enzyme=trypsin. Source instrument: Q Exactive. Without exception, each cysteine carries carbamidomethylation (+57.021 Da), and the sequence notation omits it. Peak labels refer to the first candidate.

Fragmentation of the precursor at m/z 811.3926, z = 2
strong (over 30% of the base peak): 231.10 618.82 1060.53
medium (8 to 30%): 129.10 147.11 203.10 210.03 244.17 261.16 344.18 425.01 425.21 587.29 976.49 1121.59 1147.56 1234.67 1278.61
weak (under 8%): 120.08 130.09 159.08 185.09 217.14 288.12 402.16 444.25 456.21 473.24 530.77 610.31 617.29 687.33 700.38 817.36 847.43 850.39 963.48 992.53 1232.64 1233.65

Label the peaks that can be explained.
147.11 is y_1 +K, 244.17 is y_2 +P, 444.25 is y_4 +EA, 687.33 is y_6 +QD, 850.39 is y_7 +Y, 963.48 is y_8 +L, 1060.53 is y_9 +P, 530.77 is y_9++, 1147.56 is y_10 +S, 1278.61 is y_11 +M, 231.10 is b_2 +TE, 344.18 is b_3 +I, 129.10 is y_1-H2O, 130.09 is y_1-NH3, 473.24 is y_8-H2O++, 203.10 is a_2, 185.09 is int SP, 617.29 is int PLYQD

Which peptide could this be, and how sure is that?
TEIMSPLYQDEAPK - 0.99

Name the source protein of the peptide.
pre-rRNA 2'-O-ribose RNA methyltransferase FTSJ3 (FTSJ3, Q8IY81), residues 580 to 593.